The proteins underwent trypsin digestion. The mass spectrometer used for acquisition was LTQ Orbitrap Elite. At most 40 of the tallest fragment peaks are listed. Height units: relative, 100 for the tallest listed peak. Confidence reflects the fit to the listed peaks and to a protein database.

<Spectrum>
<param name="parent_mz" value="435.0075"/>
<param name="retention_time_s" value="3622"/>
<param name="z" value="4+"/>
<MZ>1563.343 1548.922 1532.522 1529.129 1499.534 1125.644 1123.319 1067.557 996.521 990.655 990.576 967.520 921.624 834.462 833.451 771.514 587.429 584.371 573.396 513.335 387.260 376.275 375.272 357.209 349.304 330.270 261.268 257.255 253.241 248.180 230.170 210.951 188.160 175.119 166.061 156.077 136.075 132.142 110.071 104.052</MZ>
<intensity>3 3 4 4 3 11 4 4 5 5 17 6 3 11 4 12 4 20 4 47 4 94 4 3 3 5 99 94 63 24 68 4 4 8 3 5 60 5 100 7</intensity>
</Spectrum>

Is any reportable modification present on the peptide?
Yes, the following: a TMT 6/10/11-plex tag on the N-terminus, a TMT 6/10/11-plex tag on K1 and a TMT 6/10/11-plex tag on K9.

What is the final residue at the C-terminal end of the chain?
It is lysine (K).

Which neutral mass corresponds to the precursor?
Mass (neutral) 1736.001 Da, computed as (m/z − 1.00728) × 4.

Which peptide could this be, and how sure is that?
[+229.1629]-K[+229.1629]NAMSYAHK[+229.1629] (firm)

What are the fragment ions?
104.05: Imm-M; 110.07: Imm-H; 136.08: Imm-Y; 230.17: cleaved tag; 376.28: y1; 513.34: y2; 584.37: y3; 587.43: b1; 834.46: y5; 990.58: b5

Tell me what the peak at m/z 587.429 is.
The peak at m/z 587.429 is the ion b1, which here means the first residue (K), charge 1+.